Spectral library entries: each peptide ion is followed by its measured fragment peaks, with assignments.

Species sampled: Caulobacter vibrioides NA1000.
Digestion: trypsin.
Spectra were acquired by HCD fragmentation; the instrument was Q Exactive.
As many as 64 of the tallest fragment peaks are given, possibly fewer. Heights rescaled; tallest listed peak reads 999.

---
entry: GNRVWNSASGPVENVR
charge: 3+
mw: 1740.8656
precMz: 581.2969
peakList:
  120.081: 123
  127.087: 68  # int(GP-CO)
  129.102: 246
  130.065: 84
  130.087: 113
  136.062: 105
  136.076: 119
  143.118: 65
  145.097: 131
  147.113: 119
  152.057: 78
  155.081: 84  # int(GP)
  159.092: 194  # Imm-W
  169.133: 101
  173.092: 83
  175.119: 263  # y1
  187.108: 149
  213.123: 65
  246.156: 171
  272.172: 99
  328.171: 70  # b3
  333.192: 87
  357.201: 403  # y6^2
  385.714: 73  # y7^2
  388.229: 128  # y3
  399.192: 81  # b7-NH3^2
  407.700: 85  # b7^2
  420.712: 71  # y8-NH3^2
  427.242: 84  # b4
  461.229: 112
  469.917: 84
  517.274: 358  # y4
  536.623: 72
  541.277: 171
  550.273: 84
  578.328: 447
  583.244: 69
  613.321: 117  # b5
  616.342: 274  # y5
  635.842: 74
  636.351: 78
  647.298: 68
  682.335: 67
  687.345: 101
  690.412: 146
  694.983: 75
  704.367: 120
  713.394: 579  # y6
  727.371: 226  # b6
  739.889: 68
  770.416: 412  # y7
  783.407: 239
  783.908: 254
  786.397: 65  # a7
  796.380: 95  # b7-H2O
  814.393: 116  # b7
  840.428: 75  # y8-NH3
  857.446: 999  # y8
  885.429: 158  # b8
  916.491: 117
  928.483: 100  # y9
  972.471: 91  # b9
  1029.493: 140  # b10
  1030.482: 65
Match probability: 99%

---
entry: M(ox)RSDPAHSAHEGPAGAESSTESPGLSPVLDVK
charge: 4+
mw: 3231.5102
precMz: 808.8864
peakList:
  231.097: 48  # int(TE)
  246.181: 156  # y2
  312.049: 54
  318.129: 65  # int(STE)
  330.058: 50
  355.197: 61  # int(SPGL)
  361.208: 67  # y3
  425.238: 125  # int(PVLD)
  442.205: 75  # b4-CH4SO
  474.292: 61  # y4
  506.203: 350  # b4
  512.806: 371  # y10^2
  530.238: 87  # b16^3
  556.323: 107  # y11^2
  573.248: 213  # b17^3
  596.257: 99
  602.260: 165  # b18^3
  618.262: 72  # b11^2
  619.263: 138
  625.266: 139
  647.276: 54
  652.946: 231
  658.948: 103
  659.283: 139
  670.413: 297  # y6
  701.964: 108
  707.967: 72  # b21^3
  725.306: 89
  730.829: 81  # b14^2
  730.972: 63
  731.317: 97
  736.977: 76  # b22^3
  747.360: 51
  757.448: 324  # y7
  759.332: 65  # b15^2
  779.429: 111
  794.850: 149  # b16^2
  800.126: 71
  805.388: 53
  827.369: 48
  859.370: 293  # b17^2
  870.526: 76  # y8
  893.885: 85  # b18-H2O^2
  894.378: 107  # b18-NH3^2
  902.894: 104  # b18^2
  927.550: 215  # y9
  928.388: 49
  937.378: 62
  937.516: 75
  937.893: 84  # b19-NH3^2
  946.406: 73  # b19^2
  987.925: 71  # b20-H2O^2
  988.428: 107  # b20-H2O^2 iso1
  1016.092: 73
  1024.602: 999  # y10
  1061.453: 97  # b21^2
  1061.948: 147  # b21^2 iso1
  1062.437: 105
  1095.949: 95  # b22-H2O^2
  1096.460: 157  # b22-NH3^2
  1104.975: 119  # b22^2
  1105.462: 141
  1111.634: 346  # y11
  1240.686: 93  # y12
Match probability: 99%